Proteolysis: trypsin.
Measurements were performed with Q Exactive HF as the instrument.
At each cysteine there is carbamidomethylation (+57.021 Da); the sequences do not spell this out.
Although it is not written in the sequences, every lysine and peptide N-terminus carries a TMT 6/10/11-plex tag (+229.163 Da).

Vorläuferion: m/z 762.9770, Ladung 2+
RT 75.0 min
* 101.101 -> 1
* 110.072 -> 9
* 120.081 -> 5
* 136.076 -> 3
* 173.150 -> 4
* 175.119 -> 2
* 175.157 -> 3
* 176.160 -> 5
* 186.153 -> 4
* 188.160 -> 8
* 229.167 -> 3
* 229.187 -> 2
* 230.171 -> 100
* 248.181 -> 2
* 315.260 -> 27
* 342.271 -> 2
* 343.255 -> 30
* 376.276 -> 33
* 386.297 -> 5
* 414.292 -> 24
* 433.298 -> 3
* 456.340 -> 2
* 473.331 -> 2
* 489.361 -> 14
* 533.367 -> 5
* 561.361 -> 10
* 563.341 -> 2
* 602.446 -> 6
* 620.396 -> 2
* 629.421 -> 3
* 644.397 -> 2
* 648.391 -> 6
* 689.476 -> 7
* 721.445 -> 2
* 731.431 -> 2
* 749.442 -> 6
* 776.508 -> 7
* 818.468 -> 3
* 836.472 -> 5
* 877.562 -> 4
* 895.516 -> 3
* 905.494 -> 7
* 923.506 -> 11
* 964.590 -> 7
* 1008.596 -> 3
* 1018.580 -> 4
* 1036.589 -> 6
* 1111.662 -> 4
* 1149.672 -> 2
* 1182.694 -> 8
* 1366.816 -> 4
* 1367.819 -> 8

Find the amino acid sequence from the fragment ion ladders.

With m/z 762.9770 and charge 2+, the precursor has a neutral mass of 1523.939 Da.

y ladder from the C-terminus, baseline water + proton = 19.018:
y1 376.276: +357.258 = K(+229.16)
y2 489.361: +113.085 = L/I
y3 602.446: +113.085 = L/I
y4 689.476: +87.030 = S
y5 776.508: +87.032 = S
y6 877.562: +101.054 = T
y7 964.590: +87.028 = S
y8 1111.662: +147.072 = F
y9 1182.694: +71.032 = A
Step from the last y ion to MH+: 342.25 = L/I with the terminal +229.16

b series | from N-terminus | start H+ (1.007):
b1 343.255: +342.248 = L/I with the terminal +229.16
b2 414.292: +71.037 = A
b3 561.361: +147.069 = F
b4 648.391: +87.030 = S
b5 749.442: +101.051 = T
b6 836.472: +87.030 = S
b7 923.506: +87.034 = S
b8 1036.589: +113.083 = L/I
b9 1149.672: +113.083 = L/I
Subtracting water and the last b ion from MH+: 357.26 = K(+229.16)

The sequence assigned to this spectrum is IAFSTSSLLK, and its computed mass is 1523.933 Da. Caveat: nothing in these steps tells L from I.

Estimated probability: 99%
Ion assignments:
- y_1, 376.276
- y_2, 489.361
- y_3, 602.446
- y_4, 689.476
- y_5, 776.508
- y_6, 877.562
- y_7, 964.590
- y_8, 1111.662
- y_9, 1182.694
- b_1, 343.255
- b_2, 414.292
- b_3, 561.361
- b_4, 648.391
- b_5, 749.442
- b_6, 836.472
- b_7, 923.506
- b_8, 1036.589
- b_9, 1149.672
- b_5-H2O, 731.431
- b_6-H2O, 818.468
- b_7-H2O, 905.494
- b_8-H2O, 1018.580
- a_1, 315.260
- a_2, 386.297
- a_3, 533.367
- a_4, 620.396
- a_5, 721.445
- a_7, 895.516
- a_8, 1008.596
- immonium F, 120.081
- whole tag, 230.171